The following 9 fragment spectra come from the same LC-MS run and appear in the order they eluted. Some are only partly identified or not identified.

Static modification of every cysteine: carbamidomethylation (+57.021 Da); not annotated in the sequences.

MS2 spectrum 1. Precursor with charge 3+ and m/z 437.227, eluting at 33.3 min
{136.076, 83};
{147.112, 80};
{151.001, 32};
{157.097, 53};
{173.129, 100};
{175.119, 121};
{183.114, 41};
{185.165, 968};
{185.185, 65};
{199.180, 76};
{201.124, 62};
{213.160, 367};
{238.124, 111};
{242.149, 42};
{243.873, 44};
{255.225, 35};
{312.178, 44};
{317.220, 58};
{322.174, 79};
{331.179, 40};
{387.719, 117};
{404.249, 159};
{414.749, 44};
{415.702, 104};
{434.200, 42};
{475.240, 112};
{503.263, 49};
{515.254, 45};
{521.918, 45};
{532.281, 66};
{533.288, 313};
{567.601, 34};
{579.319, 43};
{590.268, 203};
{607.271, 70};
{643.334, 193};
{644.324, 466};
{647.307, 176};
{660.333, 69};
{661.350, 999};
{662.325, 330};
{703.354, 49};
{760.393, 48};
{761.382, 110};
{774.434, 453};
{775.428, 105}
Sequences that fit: unknown

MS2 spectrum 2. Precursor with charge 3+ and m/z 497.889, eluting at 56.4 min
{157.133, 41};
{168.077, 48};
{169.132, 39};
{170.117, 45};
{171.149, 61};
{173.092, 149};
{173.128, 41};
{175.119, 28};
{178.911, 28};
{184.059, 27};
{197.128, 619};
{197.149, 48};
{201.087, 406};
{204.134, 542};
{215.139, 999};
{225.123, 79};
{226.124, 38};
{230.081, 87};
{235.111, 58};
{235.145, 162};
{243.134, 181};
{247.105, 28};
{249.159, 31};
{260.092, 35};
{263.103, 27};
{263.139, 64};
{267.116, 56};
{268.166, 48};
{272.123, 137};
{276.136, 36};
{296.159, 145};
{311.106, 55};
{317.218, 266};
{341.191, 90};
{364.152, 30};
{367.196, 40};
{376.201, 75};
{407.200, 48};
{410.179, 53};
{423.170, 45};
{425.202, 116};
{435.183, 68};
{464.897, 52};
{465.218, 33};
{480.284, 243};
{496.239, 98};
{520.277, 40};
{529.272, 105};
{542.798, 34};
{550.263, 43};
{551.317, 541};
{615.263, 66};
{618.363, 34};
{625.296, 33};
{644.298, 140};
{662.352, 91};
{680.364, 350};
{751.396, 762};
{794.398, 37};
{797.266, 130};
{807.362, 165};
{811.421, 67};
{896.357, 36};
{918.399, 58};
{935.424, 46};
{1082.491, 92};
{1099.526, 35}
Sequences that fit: unknown
A peptide near this m/z would explain some peaks: EIAEAYLGK [z=2] - y2 204.134, b2 243.134, y3 317.218, y4 480.284, y5 551.317, y6 680.364, y7 751.396

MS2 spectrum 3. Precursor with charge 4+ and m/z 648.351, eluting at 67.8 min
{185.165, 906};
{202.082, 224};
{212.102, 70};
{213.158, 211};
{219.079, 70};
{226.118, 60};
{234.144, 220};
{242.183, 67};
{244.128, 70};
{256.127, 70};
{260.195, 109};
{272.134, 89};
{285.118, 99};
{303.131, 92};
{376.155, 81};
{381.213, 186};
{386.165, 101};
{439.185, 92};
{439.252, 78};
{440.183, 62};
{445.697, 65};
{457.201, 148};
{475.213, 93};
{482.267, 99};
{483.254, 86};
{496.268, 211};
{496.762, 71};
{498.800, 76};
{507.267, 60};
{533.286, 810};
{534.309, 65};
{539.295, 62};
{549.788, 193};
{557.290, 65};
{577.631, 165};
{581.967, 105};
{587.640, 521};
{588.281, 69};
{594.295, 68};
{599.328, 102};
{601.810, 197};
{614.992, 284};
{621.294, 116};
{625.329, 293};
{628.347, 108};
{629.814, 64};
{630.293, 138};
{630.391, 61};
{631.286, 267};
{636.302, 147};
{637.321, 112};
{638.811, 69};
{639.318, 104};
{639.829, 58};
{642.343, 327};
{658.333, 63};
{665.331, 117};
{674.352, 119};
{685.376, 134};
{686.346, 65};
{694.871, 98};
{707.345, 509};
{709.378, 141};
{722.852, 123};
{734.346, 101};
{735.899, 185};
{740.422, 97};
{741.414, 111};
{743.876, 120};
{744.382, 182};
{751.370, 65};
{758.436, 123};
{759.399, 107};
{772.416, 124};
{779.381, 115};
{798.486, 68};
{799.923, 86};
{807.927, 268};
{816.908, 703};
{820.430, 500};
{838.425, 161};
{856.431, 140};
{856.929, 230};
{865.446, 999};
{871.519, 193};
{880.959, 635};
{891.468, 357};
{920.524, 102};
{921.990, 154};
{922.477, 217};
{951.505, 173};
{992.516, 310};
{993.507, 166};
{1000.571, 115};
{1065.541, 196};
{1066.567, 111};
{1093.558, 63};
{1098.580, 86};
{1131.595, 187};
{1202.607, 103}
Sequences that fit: no confident match

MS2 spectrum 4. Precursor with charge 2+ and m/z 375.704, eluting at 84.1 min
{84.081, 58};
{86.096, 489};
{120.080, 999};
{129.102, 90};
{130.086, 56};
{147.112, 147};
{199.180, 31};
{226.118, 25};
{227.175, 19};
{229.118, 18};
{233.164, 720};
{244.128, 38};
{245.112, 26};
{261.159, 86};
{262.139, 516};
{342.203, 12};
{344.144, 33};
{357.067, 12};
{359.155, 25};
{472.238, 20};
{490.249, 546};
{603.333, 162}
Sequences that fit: unassigned

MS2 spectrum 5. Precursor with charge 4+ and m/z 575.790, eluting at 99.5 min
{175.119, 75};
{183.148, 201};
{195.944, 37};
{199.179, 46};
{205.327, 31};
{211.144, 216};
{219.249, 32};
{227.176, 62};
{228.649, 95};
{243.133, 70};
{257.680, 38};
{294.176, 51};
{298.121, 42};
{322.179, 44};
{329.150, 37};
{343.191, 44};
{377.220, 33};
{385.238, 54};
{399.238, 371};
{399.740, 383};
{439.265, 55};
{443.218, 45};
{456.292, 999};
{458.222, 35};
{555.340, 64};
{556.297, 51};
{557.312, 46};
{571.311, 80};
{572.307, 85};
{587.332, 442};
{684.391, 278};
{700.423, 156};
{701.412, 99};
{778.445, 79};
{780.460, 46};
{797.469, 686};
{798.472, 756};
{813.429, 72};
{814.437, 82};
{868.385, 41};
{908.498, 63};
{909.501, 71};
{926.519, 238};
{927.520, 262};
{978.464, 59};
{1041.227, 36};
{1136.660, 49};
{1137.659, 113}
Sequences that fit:
1) SVSTHYQRM[+15.9949]HPYIKFSFR 0.55
2) something unlisted 0.45
Annotated peaks:
y1	175.119
b6-H2O 2+	329.150
y6 2+	399.238
y6 2+ iso1	399.740
y4	556.297
y5	684.391
y6-NH3	780.460
y6	797.469
y12 2+	813.429
Probable second peptide in the scan: LKEAELLEPLMPAIR [z=3] - y4 456.292, b5 571.311, y6 700.423, b8 926.519, b10 1136.660

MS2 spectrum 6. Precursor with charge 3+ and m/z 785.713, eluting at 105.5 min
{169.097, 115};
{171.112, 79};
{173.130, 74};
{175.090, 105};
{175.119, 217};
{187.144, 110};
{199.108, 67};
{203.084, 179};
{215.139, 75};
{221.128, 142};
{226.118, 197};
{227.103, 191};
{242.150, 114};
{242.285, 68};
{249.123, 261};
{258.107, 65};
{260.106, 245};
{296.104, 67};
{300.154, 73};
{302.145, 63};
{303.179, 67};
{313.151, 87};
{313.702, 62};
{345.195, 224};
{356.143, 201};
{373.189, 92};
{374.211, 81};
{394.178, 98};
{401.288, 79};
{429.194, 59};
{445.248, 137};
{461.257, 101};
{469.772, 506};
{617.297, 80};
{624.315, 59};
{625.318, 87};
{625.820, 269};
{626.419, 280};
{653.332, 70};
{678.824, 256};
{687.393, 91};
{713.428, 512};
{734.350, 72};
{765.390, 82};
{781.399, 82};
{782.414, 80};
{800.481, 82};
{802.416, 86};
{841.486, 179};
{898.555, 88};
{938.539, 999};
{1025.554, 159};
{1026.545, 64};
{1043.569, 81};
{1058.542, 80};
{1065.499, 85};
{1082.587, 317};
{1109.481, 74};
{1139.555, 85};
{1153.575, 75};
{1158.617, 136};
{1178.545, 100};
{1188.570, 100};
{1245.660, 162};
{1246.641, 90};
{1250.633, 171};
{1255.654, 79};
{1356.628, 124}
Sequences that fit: no peptide assigned

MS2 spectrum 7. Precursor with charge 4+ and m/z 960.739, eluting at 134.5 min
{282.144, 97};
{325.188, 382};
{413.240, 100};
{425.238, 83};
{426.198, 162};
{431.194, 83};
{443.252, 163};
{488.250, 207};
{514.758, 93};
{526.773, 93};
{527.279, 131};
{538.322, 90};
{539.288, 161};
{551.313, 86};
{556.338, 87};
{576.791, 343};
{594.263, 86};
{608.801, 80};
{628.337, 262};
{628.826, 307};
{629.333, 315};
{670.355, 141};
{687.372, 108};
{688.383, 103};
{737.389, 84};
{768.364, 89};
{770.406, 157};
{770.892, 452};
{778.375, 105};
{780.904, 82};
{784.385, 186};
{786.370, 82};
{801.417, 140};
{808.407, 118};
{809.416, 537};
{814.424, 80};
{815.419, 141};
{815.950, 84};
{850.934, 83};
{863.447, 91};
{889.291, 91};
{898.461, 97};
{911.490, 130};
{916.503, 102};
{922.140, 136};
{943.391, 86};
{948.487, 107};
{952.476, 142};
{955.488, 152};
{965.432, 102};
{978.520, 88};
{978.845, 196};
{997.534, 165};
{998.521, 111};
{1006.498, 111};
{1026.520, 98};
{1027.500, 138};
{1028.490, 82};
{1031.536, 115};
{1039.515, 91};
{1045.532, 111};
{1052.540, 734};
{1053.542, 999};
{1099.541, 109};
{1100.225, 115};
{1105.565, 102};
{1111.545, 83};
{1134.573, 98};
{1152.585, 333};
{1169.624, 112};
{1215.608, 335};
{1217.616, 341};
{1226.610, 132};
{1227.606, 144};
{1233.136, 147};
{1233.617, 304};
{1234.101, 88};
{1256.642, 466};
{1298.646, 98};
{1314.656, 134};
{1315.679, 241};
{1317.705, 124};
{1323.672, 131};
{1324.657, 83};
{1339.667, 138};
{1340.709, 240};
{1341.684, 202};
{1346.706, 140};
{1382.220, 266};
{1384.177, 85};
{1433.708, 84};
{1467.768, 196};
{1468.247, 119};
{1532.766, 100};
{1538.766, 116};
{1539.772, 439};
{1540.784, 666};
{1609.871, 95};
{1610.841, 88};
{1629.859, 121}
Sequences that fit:
1) ALIDMYAEGIADLDEIVLHQPYIPQEEKEANLAK 0.90
Annotated peaks:
b4	413.240
y6-NH3	628.337
y11 2+	628.826
y11 2+ iso1	629.333
b7	778.375
y14 2+	815.419
y26 3+	978.520
y9	1031.536
y18-NH3 2+	1045.532
y29 3+	1099.541
b22-NH3 2+	1227.606
y11	1256.642
y23 2+	1346.706
y24 2+	1382.220
y13	1532.766
y14	1629.859
Probable second peptide in the scan: TVLELMNPEAQLPQVYPFAADLYQK [z=3] - b4 443.252, b6 687.372, b7 801.417, y8 955.488, y9 1052.540, y10 1215.608, b11 1226.610, y13 1539.772

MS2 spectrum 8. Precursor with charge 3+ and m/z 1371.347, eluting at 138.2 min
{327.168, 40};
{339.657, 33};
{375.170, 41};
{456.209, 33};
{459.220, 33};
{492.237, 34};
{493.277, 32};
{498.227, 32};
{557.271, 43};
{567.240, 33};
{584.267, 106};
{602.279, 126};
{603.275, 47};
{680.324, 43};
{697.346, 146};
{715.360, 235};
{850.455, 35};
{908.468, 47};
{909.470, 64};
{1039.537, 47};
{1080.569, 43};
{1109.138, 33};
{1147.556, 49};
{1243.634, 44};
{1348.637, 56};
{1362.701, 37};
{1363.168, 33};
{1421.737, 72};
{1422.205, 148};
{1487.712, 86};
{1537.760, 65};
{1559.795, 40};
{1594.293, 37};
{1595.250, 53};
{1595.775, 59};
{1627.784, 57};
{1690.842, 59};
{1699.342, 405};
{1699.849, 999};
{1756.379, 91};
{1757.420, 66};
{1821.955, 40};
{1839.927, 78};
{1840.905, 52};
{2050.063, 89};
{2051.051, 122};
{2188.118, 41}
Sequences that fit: unknown

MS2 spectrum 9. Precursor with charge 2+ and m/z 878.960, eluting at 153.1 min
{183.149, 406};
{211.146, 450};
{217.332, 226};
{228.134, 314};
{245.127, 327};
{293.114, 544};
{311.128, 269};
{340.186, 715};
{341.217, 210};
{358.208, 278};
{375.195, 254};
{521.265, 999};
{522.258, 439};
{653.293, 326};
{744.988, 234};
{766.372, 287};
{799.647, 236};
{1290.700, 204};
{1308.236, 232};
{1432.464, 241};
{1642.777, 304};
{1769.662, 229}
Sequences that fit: unassigned

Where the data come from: The biological source of the sample is Cricetulus griseus. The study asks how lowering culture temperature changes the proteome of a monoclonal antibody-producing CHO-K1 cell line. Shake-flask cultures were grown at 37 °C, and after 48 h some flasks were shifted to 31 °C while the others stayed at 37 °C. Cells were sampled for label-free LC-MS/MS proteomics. Conditions of this sample: strain: CHO-K1 (monoclonal antibody producing); material: cells; medium: SFM-II; treatment: 37 °C (no shift). Proteins were proteolysed with trypsin. Spectra were recorded on Orbitrap Eclipse using HCD fragmentation.